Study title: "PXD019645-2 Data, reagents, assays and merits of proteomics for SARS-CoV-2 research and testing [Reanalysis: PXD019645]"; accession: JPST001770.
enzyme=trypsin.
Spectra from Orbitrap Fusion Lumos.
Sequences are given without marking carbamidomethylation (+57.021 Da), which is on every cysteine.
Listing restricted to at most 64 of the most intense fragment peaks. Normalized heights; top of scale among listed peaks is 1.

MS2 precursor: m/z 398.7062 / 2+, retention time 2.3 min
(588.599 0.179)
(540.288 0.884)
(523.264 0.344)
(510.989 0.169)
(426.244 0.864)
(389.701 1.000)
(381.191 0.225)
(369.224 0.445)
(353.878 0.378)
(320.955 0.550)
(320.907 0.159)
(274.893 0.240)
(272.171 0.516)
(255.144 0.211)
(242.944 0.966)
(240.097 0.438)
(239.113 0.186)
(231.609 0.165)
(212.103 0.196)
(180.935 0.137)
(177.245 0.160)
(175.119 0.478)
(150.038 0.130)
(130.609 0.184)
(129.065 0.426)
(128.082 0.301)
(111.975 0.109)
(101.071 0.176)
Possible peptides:
1) QQNGPPR	99%
PTMs: none | Calculated monoisotopic mass: 795.3987 Da | Precursor mass error: -1.1 ppm | Matched intensity: 54% | Cleavages seen: 5 of 6 | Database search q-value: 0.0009
Interpreted peaks: 101.071 = a1 | 175.119 = y1 | 239.113 = b2-H2O | 240.097 = b2-NH3 | 255.144 = y2-NH3 | 272.171 = y2 | 369.224 = y3 | 389.701 = precursor-H2O(2+) | 426.244 = y4 | 523.264 = y5-NH3 | 540.288 = y5